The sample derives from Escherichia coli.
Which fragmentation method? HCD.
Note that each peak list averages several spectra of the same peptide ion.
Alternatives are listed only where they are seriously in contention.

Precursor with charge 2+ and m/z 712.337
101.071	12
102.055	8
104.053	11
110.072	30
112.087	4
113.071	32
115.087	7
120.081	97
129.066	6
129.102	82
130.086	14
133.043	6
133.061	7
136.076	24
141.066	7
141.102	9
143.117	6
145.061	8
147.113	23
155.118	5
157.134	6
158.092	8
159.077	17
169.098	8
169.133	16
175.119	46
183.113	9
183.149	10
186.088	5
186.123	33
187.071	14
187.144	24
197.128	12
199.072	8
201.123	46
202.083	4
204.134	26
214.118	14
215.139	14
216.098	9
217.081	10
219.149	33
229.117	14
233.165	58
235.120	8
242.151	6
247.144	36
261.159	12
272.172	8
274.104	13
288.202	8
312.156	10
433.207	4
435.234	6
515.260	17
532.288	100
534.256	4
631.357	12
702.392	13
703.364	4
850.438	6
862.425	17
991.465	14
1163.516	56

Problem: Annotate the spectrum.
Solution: 175.119 = y1 | 435.234 = y3 | 532.288 = y4 | 631.357 = y5 | 702.392 = y6 | 862.425 = y7 | 991.465 = y8 | 1163.516 = y10 | 261.159 = b2 | 433.207 = b4 | 158.092 = y1-NH3 | 515.260 = y4-NH3 | 233.165 = a2 | 169.133 = VP-CO internal | 197.128 = VP internal | 102.055 = imm. E | 112.087 = imm. R-NH3 | 120.081 = imm. F | 133.043 = imm. C(cam) | 136.076 = imm. Y

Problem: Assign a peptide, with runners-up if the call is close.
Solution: FIGDEC[+57.0215]AVPPYR [confident]